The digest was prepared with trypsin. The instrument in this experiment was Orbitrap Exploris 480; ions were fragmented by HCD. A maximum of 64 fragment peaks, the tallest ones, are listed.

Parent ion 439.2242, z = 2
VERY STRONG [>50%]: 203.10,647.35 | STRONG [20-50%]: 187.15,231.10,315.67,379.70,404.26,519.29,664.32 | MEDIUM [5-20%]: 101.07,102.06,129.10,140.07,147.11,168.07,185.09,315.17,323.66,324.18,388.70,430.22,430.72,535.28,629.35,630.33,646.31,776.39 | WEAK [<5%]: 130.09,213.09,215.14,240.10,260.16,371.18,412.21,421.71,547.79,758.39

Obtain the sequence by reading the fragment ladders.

Precursor at m/z 439.2242 and 2+, hence neutral mass 876.434 Da.

y ladder as read from the C-terminus, with water plus a proton (19.018) as the base:
y1 147.11: +128.09 = K
y3 404.26: +257.15 = possibly E + K, or R + T
y4 519.29: +115.03 = D
y5 647.35: +128.06 = Q
y6 776.39: +129.04 = E
End of the y ladder to MH+: 101.05 = T

Reading, N- to C-terminus: TEQD<gap 257.15>K (unresolved stretches are given as masses).

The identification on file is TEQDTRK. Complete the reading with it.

TR weighs 257.149, for the gap of 257.15.
Total: 876.430 Da calculated, 876.434 Da from the precursor.

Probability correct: 99%
Fragment assignments: immonium Q 101.07; immonium E 102.06; y1-H2O 129.10; y1-NH3 130.09; y1 147.11; a2 203.10; b2-H2O 213.09; b2 231.10; y5-H2O++ 315.17; y5-NH3++ 315.67; y5++ 324.18; y6-H2O++ 379.70; y6++ 388.70; y3 404.26; parent-H2O++ 430.22; parent-H2O++ iso1 430.72; y4 519.29; y5-H2O 629.35; y5-NH3 630.33; y5 647.35; y6-H2O 758.39; y6 776.39